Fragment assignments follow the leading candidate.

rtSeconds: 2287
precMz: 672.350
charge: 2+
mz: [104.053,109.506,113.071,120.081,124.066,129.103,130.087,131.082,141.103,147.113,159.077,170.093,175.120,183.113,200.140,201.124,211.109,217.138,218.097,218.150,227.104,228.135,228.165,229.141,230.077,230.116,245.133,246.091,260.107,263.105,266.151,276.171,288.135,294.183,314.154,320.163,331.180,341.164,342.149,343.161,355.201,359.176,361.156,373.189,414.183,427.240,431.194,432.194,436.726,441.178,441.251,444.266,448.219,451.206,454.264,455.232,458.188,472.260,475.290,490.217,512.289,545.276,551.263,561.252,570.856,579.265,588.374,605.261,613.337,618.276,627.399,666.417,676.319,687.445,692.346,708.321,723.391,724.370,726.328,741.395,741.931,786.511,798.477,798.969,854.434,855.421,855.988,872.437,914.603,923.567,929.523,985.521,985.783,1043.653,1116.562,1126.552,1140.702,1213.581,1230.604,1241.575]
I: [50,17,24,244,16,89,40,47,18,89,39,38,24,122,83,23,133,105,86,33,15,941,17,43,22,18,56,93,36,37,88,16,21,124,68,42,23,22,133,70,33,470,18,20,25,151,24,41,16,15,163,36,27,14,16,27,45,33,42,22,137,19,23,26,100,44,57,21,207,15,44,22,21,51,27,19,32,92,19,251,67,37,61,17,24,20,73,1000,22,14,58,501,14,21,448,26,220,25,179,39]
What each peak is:
147.11 → y1 +K
294.18 → y2 +F
441.25 → y3 +F
512.29 → y4 +A
613.34 → y5 +T
741.40 → y6 +Q
872.44 → y7 +M
436.73 → y7^2
985.52 → y8 +I
1116.56 → y9 +M
1230.60 → y10 +N
228.14 → b2 +IN
359.18 → b3 +M
472.26 → b4 +I
129.10 → y1-18
130.09 → y1-17
276.17 → y2-18
723.39 → y6-18
724.37 → y6-17
854.43 → y7-18
1213.58 → y10-17
211.11 → b2-17
341.16 → b3-18
342.15 → b3-17
455.23 → b4-17
200.14 → a2
331.18 → a3
444.27 → a4
217.14 → internal MI-28
218.10 → internal NM-28
230.12 → internal QT
245.13 → internal MI
246.09 → internal NM
260.11 → internal MQ
320.16 → internal TAF
361.16 → internal MQT
373.19 → internal IMQ
432.19 → internal MQTA
448.22 → internal QTAF
490.22 → internal NMIM
104.05 → Imm-M
120.08 → Imm-F
229.14 → b2 isotope
Candidates:
1) INMIMQTAFFK - secure
PTMs: none | Elemental formula: C62H98N14O15S2 | Calculated monoisotopic mass: 1342.6778 Da | Intensity explained: 73% | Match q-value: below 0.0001 | From protein: Pyruvate:ferredoxin oxidoreductase (poR, Q726T1) | Species: Nitratidesulfovibrio vulgaris | Residues whose order the peaks leave open: none
Probably mixed in: GTFDLNDIPEKVVIGSIAK, charge 3, m/z 672.71; its peaks: b2 159.08, y2 218.15, y5 475.29, y6 588.37, y7 687.45, y8 786.51, y9 914.60, y10 1043.65, y11 1140.70

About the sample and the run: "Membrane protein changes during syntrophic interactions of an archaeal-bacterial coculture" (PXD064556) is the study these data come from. Species in the dataset: Nitratidesulfovibrio vulgaris str. Hildenborough and Methanococcus maripaludis S2. The sample: material: whole cells; medium: CCMA medium, anaerobic, 37 °C; time: stationary phase. enzyme=trypsin. These are HCD spectra acquired on Orbitrap Exploris 480.